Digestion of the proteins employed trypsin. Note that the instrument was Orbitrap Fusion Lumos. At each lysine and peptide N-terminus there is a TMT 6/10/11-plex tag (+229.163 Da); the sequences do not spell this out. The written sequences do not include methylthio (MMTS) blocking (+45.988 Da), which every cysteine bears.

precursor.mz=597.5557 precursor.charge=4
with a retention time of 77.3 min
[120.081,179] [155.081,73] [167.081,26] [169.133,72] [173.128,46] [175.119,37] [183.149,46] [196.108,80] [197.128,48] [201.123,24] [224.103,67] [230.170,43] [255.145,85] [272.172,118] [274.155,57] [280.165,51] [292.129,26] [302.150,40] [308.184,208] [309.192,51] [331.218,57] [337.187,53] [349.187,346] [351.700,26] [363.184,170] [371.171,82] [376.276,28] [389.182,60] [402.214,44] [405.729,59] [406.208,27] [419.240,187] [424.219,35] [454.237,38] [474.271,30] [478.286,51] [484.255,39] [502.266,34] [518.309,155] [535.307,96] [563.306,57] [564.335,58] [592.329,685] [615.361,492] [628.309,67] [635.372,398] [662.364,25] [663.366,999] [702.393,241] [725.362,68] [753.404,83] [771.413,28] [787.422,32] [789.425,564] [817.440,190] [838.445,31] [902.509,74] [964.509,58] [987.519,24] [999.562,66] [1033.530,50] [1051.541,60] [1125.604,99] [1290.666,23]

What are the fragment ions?
175.119  y1 +R
272.172  y2 +P
419.240  y3 +F
518.309  y4 +V
615.361  y5 +P
308.184  y5++
702.393  y6 +S
351.700  y6++
789.425  y7 +S
902.509  y8 +L
999.562  y9 +P
331.218  b1 +T
478.286  b2 +F
535.307  b3 +G
592.329  b4 +G
663.366  b5 +A
817.440  b7 +PG
964.509  b8 +F
1051.541  b9 +S
255.145  y2-NH3
402.214  y3-NH3
771.413  y7-H2O
1125.604  y11-H3PO4
563.306  y11-H3PO4++
1033.530  b9-H2O
1290.666  b12-H3PO4
564.335  a4
635.372  a5
155.081  int. PG
169.133  int. PV-CO
173.128  int. SL-CO
197.128  int. PV
201.123  int. SL
292.129  int. GFS
302.150  int. PGF
389.182  int. PGFS
502.266  int. PGFSL
120.081  F immonium
230.170  whole tag

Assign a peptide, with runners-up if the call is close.
TFGGAPGFSLGS[Phospho]PLSSPVFPR
Match probability: 0.99

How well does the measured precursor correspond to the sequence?
The mass error is +0.5 ppm, as the calculated m/z is 597.5554.

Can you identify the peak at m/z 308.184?
m/z 308.184 is y5++: the last 5 residues (PVFPR), charge 2+.